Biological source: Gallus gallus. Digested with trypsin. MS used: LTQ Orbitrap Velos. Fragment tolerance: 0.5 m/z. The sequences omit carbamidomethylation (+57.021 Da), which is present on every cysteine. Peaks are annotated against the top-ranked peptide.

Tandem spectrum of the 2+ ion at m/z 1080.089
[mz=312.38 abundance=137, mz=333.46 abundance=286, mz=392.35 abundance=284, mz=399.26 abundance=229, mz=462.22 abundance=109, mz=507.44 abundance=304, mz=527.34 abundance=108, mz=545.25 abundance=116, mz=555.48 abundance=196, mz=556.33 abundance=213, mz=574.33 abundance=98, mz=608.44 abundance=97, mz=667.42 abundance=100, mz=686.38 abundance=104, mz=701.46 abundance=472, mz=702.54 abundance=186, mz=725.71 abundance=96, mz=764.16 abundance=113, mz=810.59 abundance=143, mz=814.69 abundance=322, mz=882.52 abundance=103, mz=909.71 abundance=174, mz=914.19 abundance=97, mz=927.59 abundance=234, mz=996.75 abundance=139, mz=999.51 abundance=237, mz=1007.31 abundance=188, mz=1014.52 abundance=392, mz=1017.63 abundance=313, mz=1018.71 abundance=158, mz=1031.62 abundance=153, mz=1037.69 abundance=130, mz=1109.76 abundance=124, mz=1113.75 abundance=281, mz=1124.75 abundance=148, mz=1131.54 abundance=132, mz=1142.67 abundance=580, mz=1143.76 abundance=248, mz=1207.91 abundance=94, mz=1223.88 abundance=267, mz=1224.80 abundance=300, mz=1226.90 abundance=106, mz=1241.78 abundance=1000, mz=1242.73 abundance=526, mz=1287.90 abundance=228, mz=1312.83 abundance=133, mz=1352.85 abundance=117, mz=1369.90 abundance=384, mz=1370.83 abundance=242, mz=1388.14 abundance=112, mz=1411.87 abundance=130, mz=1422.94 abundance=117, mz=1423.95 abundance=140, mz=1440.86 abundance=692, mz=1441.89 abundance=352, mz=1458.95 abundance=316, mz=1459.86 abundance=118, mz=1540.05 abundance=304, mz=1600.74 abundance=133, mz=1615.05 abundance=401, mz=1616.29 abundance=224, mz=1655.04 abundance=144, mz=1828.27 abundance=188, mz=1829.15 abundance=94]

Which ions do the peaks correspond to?
b3: 392.35
y5-H2O: 527.34
y5: 545.25
y6: 701.46
y6 M+1: 702.54
y7: 814.69
y8-H2O: 909.71
b16++: 914.19
y8: 927.59
b18++: 1007.31
b9: 1017.63
b9 M+1: 1018.71
b10-H2O: 1113.75
y10-H2O: 1124.75
y10: 1142.67
y10 M+1: 1143.76
y11-H2O: 1223.88
y11-NH3: 1224.80
y11: 1241.78
y11 M+1: 1242.73
y12-NH3: 1352.85
y12: 1369.90
y12 M+1: 1370.83
y13-H2O: 1422.94
y13-NH3: 1423.95
y13: 1440.86
y13 M+1: 1441.89
b13: 1458.95
b13 M+1: 1459.86
y14: 1540.05
b14: 1615.05
y15: 1655.04

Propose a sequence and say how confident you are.
LYDIDVAKVNTLIRPDGEK
Posterior probability: 99%